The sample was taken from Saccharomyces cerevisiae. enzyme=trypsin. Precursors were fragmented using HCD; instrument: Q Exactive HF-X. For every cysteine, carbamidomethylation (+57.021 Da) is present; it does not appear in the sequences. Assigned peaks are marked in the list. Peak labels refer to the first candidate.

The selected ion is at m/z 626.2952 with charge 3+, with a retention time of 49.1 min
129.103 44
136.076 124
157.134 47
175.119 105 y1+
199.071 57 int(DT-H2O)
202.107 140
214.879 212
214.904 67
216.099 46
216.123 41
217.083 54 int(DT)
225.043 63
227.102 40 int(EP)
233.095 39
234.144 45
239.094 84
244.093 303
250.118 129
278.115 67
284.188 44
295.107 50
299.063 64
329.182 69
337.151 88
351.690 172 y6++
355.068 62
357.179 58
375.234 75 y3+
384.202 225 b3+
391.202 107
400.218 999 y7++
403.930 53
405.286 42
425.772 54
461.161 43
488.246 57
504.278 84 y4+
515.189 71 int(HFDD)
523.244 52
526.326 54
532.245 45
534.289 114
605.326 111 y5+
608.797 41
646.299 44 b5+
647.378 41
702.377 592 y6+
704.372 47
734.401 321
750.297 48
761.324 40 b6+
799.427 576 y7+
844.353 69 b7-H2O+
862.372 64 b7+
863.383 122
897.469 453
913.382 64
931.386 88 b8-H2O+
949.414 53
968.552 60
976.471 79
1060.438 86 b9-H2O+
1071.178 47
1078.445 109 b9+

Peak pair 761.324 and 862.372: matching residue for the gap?
Taking the difference yields 101.048, in agreement with threonine (T), residue mass 101.048.

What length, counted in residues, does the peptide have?
Its length is 16 residues.

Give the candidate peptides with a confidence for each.
FVHFDDTSEPPTETVR
Est. probability: 99%

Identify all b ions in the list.
b3, b5, b6, b7 and b9.

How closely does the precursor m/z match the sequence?
The theoretical m/z is 626.2952, which gives an error of -0.1 ppm.

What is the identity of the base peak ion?
The peak at m/z 400.218 is the ion y7++, which here means the last 7 residues (PPTETVR), charge 2+.

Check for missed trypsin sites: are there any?
Zero missed sites.